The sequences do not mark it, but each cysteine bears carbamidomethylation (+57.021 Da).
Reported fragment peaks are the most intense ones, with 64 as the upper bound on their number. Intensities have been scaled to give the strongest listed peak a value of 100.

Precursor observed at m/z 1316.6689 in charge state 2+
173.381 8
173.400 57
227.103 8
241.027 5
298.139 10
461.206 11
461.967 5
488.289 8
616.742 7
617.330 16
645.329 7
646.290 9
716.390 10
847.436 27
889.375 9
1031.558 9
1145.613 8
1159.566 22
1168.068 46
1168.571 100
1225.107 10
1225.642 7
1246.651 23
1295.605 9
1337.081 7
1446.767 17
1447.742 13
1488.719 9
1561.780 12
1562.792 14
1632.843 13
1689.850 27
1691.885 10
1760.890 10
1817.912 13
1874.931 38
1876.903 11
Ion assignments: 227.103 = internal PE, 298.139 = internal PEA, 461.206 = internal PEAY, 488.289 = y4+, 617.330 = y5+, 716.390 = y6+, 847.436 = y7+, 1031.558 = y9+, 1159.566 = y23-NH3++, 1168.068 = y23++, 1168.571 = b13-H2O+, 1246.651 = y11+, 1446.767 = y13+, 1561.780 = y14+, 1562.792 = y14+ isotope, 1632.843 = y15+, 1689.850 = y16+, 1760.890 = y17+, 1817.912 = y18+, 1874.931 = y19+
Hits:
1) LAIPEAYGGAGADSITNAIMVEELAR [99%]
Modifications: none
Molecular formula: C114H186N30O39S
Calculated monoisotopic mass: 2631.3214 Da
Intensity explained: 69%
Bond coverage: 14 of 25
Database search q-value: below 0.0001
Protein match: Acyl-CoA dehydrogenase (acdA3, A0A0D8FWK1)
Location: 74-99
Organism: Ferrimicrobium acidiphilum
Precursor neutral mass: 2631.323 Da
Termini: one end was not made by the enzyme
Residues whose order the peaks leave open: L1-I3, P4-Y7, S14-I15, T16-N17, A18-I19, E23-R26

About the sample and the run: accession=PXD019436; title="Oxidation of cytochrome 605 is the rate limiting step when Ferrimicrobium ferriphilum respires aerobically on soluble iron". Sample species: Ferrimicrobium acidiphilum DSM 19497. Conditions of this sample: run type: fraction series; strain: DSM 19497; material: cells; fraction: basic reverse phase fraction 11. Peptides were generated by digestion with trypsin. Data were collected with HCD fragmentation on Orbitrap Fusion.